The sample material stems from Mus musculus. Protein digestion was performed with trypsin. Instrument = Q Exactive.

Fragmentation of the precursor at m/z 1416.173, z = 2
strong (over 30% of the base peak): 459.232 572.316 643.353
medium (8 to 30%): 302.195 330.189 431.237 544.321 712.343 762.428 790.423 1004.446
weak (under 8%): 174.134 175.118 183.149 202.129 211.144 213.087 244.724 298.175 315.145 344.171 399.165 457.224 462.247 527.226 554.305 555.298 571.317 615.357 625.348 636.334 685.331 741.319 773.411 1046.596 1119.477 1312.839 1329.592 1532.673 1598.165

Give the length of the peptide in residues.
It has 22 residues.

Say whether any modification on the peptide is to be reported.
The answer is yes: an iTRAQ 4-plex tag on the N-terminus.

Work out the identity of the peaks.
175.118: y1 +R | 462.247: y3 +TW | 712.343: y5 +SY | 1004.446: y7 +YE | 1119.477: y8 +D | 1532.673: y11 +WQV | 202.129: b1 +(itraq4)-G | 330.189: b2 +Q | 459.232: b3 +E | 572.316: b4 +L | 643.353: b5 +A | 790.423: b6 +F | 344.171: y2-NH3 | 1329.592: y10-NH3 | 554.305: b4-H2O | 555.298: b4-NH3 | 625.348: b5-H2O | 174.134: a1 | 302.195: a2 | 431.237: a3 | 544.321: a4 | 615.357: a5 | 762.428: a6 | 183.149: internal PL-CO | 211.144: internal PL | 213.087: internal PD | 298.175: internal PLS | 315.145: internal WQ | 399.165: internal PDW | 527.226: internal PDWQ | 741.319: internal PDWQVD

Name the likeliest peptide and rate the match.
(itraq4)-GQELAFPLSPDWQVDYESYTWR, 99%

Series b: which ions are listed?
b1, b2, b3, b4, b5 and b6.

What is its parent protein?
Elongation factor 1-gamma (Eef1g, Q9D8N0), residues 379 to 400.

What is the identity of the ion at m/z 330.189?
The peak at m/z 330.189 is the ion b2, which here means the first 2 residues (GQ), charge 1+.

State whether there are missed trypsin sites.
No site was missed.